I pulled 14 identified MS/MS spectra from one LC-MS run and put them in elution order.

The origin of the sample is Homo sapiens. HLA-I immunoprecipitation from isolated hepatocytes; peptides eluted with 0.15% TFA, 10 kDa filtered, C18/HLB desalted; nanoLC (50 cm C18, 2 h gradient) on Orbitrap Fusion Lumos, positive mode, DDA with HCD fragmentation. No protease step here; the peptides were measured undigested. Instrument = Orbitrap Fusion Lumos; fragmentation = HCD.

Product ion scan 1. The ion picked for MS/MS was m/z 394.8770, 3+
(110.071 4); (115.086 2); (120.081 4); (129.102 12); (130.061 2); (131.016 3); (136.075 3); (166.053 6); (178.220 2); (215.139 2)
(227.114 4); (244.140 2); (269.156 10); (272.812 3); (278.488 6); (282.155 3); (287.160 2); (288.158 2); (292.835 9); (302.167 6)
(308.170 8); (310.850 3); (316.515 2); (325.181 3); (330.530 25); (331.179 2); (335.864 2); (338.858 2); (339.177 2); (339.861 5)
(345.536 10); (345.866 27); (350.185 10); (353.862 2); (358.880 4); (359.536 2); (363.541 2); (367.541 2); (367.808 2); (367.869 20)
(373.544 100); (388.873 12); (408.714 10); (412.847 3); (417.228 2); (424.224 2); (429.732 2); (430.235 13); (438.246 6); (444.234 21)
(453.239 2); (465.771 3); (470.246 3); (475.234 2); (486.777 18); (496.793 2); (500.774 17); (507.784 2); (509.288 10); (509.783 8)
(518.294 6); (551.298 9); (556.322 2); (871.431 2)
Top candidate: SRYRNRALM(ox), almost certain, 99%
Calculated monoisotopic mass: 1181.6088 Da | Intensity explained: 43% | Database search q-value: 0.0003
Fragment assignments:
mz,ion
166.05,y1
470.25,y7²⁺
244.14,b2
282.16,b4²⁺
339.18,b5²⁺
417.23,b6²⁺
509.29,b8²⁺
215.14,y2-CH4SO
556.32,y5-CH4SO
438.25,y7-CH4SO²⁺
227.11,b2-NH3
408.71,b6-NH3²⁺
444.23,b7-NH3²⁺
500.77,b8-NH3²⁺
373.54,parent-CH4SO³⁺
388.87,parent-H2O³⁺
136.08,Imm-Y

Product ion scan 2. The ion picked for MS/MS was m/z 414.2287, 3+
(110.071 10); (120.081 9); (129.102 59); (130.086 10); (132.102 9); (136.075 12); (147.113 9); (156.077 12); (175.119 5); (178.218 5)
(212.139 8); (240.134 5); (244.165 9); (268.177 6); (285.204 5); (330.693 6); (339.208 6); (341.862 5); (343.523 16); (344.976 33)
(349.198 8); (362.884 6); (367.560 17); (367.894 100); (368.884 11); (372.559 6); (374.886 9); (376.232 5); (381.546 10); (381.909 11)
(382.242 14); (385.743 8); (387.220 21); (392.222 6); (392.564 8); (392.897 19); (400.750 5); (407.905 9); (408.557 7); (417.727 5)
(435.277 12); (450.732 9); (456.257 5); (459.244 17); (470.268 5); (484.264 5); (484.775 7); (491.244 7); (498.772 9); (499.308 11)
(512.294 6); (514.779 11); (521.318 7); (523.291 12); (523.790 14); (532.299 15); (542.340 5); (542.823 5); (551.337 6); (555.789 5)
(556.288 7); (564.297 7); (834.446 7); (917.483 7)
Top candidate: KRKEYEM(ox)KL, highly likely, 90%
Calculated monoisotopic mass: 1239.6645 Da | Intensity explained: 12% | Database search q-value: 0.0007
Fragment assignments:
mz,ion
132.10,y1
285.20,b2
542.34,b4
834.45,b6
417.73,b6²⁺
491.24,b7²⁺
268.18,b2-NH3
917.48,b7-CH4SO
392.90,parent-CH4SO³⁺
408.56,parent-NH3³⁺
136.08,Imm-Y

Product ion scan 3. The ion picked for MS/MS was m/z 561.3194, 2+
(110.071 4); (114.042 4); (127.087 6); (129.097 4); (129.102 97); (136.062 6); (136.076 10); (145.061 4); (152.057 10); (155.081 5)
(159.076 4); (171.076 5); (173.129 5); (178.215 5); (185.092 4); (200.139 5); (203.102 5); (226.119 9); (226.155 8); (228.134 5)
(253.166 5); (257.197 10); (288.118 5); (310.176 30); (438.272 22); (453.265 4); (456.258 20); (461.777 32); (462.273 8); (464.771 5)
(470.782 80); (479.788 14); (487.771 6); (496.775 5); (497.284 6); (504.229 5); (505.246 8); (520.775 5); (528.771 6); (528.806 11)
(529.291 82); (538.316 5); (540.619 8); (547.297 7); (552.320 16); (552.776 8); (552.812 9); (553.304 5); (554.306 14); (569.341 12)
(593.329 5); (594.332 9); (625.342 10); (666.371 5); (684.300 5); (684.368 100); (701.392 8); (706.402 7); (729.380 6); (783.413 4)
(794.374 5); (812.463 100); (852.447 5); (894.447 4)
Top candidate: IRADIDKKY, almost certain, 99%
Calculated monoisotopic mass: 1120.6241 Da | Intensity explained: 49% | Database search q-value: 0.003
Fragment assignments:
mz,ion
310.18,y2
438.27,y3
553.30,y4
852.45,y7
456.26,b4
569.34,b5
684.37,b6
812.46,b7
470.78,b8²⁺
253.17,b2-NH3
461.78,b8-H2O²⁺
462.27,b8-NH3²⁺
552.32,parent-H2O²⁺
257.20,internal-KK
136.08,Imm-Y

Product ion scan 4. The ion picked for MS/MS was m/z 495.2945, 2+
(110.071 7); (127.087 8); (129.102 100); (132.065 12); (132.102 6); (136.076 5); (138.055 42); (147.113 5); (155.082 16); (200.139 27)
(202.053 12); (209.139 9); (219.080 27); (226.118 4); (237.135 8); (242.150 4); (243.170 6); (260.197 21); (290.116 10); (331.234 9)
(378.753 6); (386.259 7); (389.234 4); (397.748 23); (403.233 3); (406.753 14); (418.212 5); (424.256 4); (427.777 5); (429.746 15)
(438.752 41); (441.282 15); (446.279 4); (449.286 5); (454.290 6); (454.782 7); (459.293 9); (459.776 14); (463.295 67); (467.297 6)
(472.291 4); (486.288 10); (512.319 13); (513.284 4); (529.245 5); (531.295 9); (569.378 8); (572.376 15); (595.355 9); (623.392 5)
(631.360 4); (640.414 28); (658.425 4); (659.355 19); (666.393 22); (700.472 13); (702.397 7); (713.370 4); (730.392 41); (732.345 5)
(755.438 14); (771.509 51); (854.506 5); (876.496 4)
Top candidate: AM(ox)AKIQAKI, almost certain, 99%
Calculated monoisotopic mass: 988.5739 Da | Intensity explained: 50% | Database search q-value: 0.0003
Fragment assignments:
mz,ion
132.10,y1
260.20,y2
331.23,y3
459.29,y4
572.38,y5
700.47,y6
771.51,y7
386.26,y7²⁺
459.78,y8²⁺
219.08,b2
290.12,b3
418.21,b4
531.30,b5
659.36,b6
730.39,b7
429.75,b8²⁺
243.17,y2-NH3
441.28,y4-H2O
427.78,y8-CH4SO²⁺
155.08,b2-CH4SO
226.12,b3-CH4SO
467.30,b5-CH4SO
513.28,b5-H2O
595.36,b6-CH4SO
666.39,b7-CH4SO
713.37,b7-NH3
631.36,a6
702.40,a7
463.30,parent-CH4SO²⁺
486.29,parent-H2O²⁺

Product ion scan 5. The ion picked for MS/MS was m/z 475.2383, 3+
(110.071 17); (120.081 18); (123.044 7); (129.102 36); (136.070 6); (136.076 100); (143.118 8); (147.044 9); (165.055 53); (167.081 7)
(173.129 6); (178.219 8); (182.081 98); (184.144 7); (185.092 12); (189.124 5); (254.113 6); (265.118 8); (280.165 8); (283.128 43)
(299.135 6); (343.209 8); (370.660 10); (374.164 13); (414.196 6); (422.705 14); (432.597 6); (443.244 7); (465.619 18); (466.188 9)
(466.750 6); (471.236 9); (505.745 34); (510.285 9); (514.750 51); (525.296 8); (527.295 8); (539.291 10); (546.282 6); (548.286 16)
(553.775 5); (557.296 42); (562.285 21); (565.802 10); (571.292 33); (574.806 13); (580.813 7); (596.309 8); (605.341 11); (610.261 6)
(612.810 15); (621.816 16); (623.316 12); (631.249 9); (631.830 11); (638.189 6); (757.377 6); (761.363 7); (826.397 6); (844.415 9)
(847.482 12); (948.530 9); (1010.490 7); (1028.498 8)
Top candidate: KRM(ox)NPNSPSITY, almost certain, 99%
Calculated monoisotopic mass: 1422.6925 Da | Intensity explained: 51% | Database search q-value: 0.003
Fragment assignments:
mz,ion
182.08,y1
283.13,y2
546.28,b4
757.38,b6
844.42,b7
422.71,b7²⁺
471.24,b8²⁺
1028.50,b9
514.75,b9²⁺
571.29,b10²⁺
621.82,b11²⁺
265.12,y2-H2O
562.29,y5-H2O
826.40,b7-H2O
414.20,b7-NH3²⁺
1010.49,b9-H2O
505.75,b9-H2O²⁺
612.81,b11-H2O²⁺
167.08,internal-SP-H2O
185.09,internal-SP
299.14,internal-PNS
136.08,Imm-Y

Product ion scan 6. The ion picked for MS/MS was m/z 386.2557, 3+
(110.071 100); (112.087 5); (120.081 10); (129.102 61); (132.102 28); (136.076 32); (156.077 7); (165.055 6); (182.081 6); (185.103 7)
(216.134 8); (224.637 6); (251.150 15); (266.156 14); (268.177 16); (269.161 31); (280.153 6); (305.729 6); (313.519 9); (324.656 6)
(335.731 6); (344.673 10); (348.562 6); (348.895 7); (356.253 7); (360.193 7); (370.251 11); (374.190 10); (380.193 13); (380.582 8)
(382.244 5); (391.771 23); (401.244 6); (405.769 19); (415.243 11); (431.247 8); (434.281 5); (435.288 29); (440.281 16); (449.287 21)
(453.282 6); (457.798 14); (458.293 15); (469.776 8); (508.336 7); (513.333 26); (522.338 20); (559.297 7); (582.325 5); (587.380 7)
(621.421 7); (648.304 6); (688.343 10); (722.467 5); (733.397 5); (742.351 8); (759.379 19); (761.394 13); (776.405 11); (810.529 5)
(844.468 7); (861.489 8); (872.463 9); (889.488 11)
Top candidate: RRVLLTASKL, highly likely, 90%
Calculated monoisotopic mass: 1155.7452 Da | Intensity explained: 20% | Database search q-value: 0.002
Fragment assignments:
mz,ion
132.10,y1
370.25,b6²⁺
810.53,b7
405.77,b7²⁺
449.29,b8²⁺
513.33,b9²⁺
401.24,y4-NH3
508.34,b4-NH3
621.42,b5-NH3
722.47,b6-NH3
440.28,b8-H2O²⁺
380.58,parent-NH3³⁺
112.09,Imm-R-NH3
Probably mixed in: KRYQEALHL (3+), giving y2 269.16, y3 382.24, y4 453.28, y5 582.33, b6 776.41, b7 889.49

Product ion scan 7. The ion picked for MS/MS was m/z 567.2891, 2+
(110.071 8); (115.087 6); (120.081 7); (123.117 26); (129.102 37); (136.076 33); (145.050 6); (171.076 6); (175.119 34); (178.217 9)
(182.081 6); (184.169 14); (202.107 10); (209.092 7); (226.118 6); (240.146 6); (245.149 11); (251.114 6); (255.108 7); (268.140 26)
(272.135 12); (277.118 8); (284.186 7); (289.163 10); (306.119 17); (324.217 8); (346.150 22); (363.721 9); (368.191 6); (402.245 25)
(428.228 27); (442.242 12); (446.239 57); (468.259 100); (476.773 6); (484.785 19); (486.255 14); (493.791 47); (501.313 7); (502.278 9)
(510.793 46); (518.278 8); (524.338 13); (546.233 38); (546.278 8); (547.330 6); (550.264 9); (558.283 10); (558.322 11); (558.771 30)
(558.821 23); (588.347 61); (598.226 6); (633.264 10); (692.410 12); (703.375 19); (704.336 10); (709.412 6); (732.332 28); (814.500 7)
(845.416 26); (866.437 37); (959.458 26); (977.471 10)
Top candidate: (pyro)-QRYDSVINR, almost certain, 99%
Calculated monoisotopic mass: 1132.5625 Da | Intensity explained: 40% | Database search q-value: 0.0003
Fragment assignments:
mz,ion
175.12,y1
289.16,y2
402.25,y3
501.31,y4
588.35,y5
703.38,y6
866.44,y7
268.14,b2
546.23,b4
633.26,b5
732.33,b6
845.42,b7
959.46,b8
272.14,y2-NH3
251.11,b2-NH3
240.15,a2
704.34,a6
558.28,parent-H2O²⁺
558.77,parent-NH3²⁺
136.08,Imm-Y

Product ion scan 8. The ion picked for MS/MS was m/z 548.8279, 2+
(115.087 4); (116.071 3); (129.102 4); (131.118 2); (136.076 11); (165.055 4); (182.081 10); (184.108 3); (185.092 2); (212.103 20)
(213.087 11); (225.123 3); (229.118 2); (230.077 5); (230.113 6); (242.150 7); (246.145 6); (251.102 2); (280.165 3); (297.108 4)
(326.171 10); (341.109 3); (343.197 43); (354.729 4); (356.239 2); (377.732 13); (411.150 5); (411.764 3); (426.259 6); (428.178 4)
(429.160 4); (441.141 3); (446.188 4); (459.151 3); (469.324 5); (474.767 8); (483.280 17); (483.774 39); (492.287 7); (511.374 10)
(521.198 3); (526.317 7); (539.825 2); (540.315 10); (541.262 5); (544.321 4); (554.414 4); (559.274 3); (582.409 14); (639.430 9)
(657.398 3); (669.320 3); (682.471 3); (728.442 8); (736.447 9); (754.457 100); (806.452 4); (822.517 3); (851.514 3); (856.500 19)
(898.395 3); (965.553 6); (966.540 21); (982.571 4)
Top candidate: ARKLIGDPNL, almost certain, 99%
Calculated monoisotopic mass: 1095.6400 Da | Intensity explained: 57% | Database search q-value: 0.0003
Fragment assignments:
mz,ion
246.15,y2
343.20,y3
356.24,b3
469.32,b4
582.41,b5
639.43,b6
754.46,b7
377.73,b7²⁺
851.51,b8
426.26,b8²⁺
965.55,b9
483.28,b9²⁺
229.12,y2-NH3
326.17,y3-NH3
736.45,b7-H2O
474.77,b9-NH3²⁺
554.41,a5
539.83,parent-H2O²⁺
540.32,parent-NH3²⁺
184.11,internal-PN-CO
185.09,internal-DP-CO
212.10,internal-PN
213.09,internal-DP
511.37,internal-RKLI

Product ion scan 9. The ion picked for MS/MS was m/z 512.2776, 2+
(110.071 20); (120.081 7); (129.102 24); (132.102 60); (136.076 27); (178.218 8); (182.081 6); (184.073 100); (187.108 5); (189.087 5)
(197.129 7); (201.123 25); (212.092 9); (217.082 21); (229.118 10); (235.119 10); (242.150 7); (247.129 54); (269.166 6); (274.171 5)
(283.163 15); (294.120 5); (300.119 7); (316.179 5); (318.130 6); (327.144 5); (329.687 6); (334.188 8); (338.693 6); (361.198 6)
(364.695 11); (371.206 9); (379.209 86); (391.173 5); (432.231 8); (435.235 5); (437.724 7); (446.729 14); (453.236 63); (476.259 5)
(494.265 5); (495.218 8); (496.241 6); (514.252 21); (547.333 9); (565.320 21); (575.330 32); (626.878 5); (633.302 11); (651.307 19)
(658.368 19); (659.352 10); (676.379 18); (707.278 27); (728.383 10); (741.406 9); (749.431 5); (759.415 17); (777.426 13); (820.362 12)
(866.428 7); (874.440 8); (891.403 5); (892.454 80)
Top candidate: LQHPVTTDI, almost certain, 99%
Calculated monoisotopic mass: 1022.5397 Da | Intensity explained: 56% | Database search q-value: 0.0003
Fragment assignments:
mz,ion
132.10,y1
247.13,y2
242.15,b2
379.21,b3
476.26,b4
575.33,b5
676.38,b6
338.69,b6²⁺
777.43,b7
892.45,b8
446.73,b8²⁺
229.12,y2-H2O
361.20,b3-H2O
658.37,b6-H2O
659.35,b6-NH3
329.69,b6-H2O²⁺
759.42,b7-H2O
874.44,b8-H2O
437.72,b8-H2O²⁺
547.33,a5
749.43,a7
189.09,internal-TD-CO
197.13,internal-PV
201.12,internal-VT
217.08,internal-TD
235.12,internal-HP
300.12,internal-TTD-H2O
318.13,internal-TTD
334.19,internal-HPV
435.24,internal-HPVT
514.25,internal-PVTTD
110.07,Imm-H

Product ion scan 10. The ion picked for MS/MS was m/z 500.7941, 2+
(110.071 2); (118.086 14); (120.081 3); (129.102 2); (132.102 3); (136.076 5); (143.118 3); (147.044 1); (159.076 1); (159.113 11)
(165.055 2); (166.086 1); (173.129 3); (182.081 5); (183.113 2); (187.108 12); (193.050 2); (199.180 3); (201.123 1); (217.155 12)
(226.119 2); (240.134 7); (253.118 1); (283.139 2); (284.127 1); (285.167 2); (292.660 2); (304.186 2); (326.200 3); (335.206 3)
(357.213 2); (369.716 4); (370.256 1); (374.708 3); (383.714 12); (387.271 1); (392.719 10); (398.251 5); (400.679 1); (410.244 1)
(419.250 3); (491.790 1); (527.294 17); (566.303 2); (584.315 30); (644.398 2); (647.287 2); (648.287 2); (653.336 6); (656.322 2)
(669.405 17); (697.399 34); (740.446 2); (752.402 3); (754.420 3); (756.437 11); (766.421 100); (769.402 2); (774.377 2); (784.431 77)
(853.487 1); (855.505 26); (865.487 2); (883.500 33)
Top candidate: RQLEGISVV, almost certain, 99%
Calculated monoisotopic mass: 999.5713 Da | Intensity explained: 82% | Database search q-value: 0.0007
Fragment assignments:
mz,ion
118.09,y1
217.16,y2
304.19,y3
285.17,b2
398.25,b3
527.29,b4
584.32,b5
292.66,b5²⁺
697.40,b6
784.43,b7
392.72,b7²⁺
883.50,b8
566.30,b5-H2O
766.42,b7-H2O
383.71,b7-H2O²⁺
865.49,b8-H2O
370.26,a3
669.41,a6
756.44,a7
855.51,a8
491.79,parent-H2O²⁺
159.11,internal-SV-CO
173.13,internal-IS-CO
183.11,internal-IS-H2O
187.11,internal-SV
201.12,internal-IS
357.21,internal-GISV

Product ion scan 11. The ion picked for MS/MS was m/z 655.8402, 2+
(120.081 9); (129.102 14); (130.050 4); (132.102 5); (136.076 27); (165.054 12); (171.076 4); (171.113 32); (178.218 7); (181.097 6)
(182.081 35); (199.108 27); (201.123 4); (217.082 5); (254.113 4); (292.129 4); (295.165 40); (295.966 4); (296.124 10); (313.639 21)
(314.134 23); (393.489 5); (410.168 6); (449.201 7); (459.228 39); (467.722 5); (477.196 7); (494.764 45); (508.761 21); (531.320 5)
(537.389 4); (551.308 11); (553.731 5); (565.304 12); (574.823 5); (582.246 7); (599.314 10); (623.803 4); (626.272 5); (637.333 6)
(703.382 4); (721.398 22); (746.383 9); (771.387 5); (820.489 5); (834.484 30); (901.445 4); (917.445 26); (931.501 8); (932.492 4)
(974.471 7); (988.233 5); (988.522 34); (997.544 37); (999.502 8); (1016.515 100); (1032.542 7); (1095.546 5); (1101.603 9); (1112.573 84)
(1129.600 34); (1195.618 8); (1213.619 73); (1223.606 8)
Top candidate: PTDYIRNGVLY, almost certain, 99%
Calculated monoisotopic mass: 1309.6667 Da | Intensity explained: 72% | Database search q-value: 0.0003
Fragment assignments:
mz,ion
182.08,y1
295.17,y2
721.40,y6
834.48,y7
997.54,y8
1112.57,y9
1213.62,y10
199.11,b2
314.13,b3
477.20,b4
746.38,b6
917.45,b8
459.23,b8²⁺
1016.52,b9
508.76,b9²⁺
1129.60,b10
1095.55,y9-NH3
1195.62,y10-H2O
181.10,b2-H2O
296.12,b3-H2O
171.11,a2
449.20,a4
988.52,a9
1101.60,a10
217.08,internal-TD
136.08,Imm-Y

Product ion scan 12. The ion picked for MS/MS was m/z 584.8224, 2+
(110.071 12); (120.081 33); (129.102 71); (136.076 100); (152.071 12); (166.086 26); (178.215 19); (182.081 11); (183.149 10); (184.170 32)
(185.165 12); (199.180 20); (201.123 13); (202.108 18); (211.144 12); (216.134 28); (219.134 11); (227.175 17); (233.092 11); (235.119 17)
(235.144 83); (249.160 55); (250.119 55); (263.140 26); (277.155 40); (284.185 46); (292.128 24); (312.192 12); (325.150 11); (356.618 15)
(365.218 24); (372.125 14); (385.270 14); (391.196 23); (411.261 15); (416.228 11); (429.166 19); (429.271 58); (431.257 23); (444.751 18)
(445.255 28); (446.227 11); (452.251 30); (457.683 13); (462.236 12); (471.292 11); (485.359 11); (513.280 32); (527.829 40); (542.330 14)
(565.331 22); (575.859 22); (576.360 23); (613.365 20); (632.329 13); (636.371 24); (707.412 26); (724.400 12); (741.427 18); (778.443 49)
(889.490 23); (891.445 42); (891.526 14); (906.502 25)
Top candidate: VYQAAALSKAF, almost certain, 99%
Calculated monoisotopic mass: 1167.6288 Da | Intensity explained: 34% | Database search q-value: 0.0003
Fragment assignments:
mz,ion
166.09,y1
365.22,y3
452.25,y4
565.33,y5
636.37,y6
707.41,y7
778.44,y8
906.50,y9
263.14,b2
391.20,b3
462.24,b4
889.49,y9-NH3
444.75,y9-H2O²⁺
235.14,a2
120.08,Imm-F
136.08,Imm-Y

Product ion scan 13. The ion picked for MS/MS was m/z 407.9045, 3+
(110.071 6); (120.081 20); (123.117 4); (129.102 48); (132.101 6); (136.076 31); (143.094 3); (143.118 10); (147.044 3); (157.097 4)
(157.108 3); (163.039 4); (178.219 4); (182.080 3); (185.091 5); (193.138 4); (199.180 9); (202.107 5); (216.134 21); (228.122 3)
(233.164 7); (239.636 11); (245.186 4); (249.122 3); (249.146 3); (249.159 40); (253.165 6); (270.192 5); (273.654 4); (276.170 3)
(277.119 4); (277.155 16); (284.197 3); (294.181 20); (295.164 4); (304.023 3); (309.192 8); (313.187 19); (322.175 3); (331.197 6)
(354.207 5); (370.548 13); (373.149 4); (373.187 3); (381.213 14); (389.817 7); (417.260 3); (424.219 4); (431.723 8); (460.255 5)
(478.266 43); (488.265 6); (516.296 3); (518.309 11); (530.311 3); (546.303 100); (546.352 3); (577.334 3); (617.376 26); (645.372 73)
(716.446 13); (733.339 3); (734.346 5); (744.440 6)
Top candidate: LRFEVVPSKF, almost certain, 99%
Calculated monoisotopic mass: 1220.6917 Da | Intensity explained: 60% | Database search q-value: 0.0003
Fragment assignments:
mz,ion
294.18,y2
381.21,y3
478.27,y4
239.64,y4²⁺
577.33,y5
270.19,b2
417.26,b3
546.30,b4
273.65,b4²⁺
645.37,b5
744.44,b6
276.17,y2-H2O
277.16,y2-NH3
460.26,y4-H2O
253.17,b2-NH3
518.31,a4
617.38,a5
716.45,a6
157.10,internal-PS-CO
185.09,internal-PS
216.13,internal-SK
249.12,internal-FE-CO
277.12,internal-FE
313.19,internal-PSK
120.08,Imm-F

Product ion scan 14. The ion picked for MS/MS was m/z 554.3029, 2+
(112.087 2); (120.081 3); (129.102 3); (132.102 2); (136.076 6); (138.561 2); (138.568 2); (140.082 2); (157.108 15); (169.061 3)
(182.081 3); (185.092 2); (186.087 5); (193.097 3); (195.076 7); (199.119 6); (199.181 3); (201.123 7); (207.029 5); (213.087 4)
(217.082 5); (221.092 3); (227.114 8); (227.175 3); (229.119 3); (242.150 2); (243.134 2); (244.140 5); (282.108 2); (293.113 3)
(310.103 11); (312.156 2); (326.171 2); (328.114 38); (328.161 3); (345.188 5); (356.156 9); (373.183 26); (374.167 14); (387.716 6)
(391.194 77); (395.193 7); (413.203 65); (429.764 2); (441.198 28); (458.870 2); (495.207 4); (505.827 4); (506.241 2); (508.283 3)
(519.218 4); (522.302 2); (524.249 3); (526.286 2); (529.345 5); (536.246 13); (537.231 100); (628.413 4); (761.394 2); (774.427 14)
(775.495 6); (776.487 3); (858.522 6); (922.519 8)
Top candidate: GQM(ox)FVRLQL, highly likely, 90%
Calculated monoisotopic mass: 1106.5907 Da | Intensity explained: 7% | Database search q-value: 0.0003
Fragment assignments:
mz,ion
132.10,y1
529.35,y4
628.41,y5
922.52,y7
186.09,b2
242.15,y2-H2O
243.13,y2-NH3
858.52,y7-CH4SO
169.06,b2-NH3
522.30,parent-CH4SO²⁺
112.09,Imm-R-NH3
120.08,Imm-F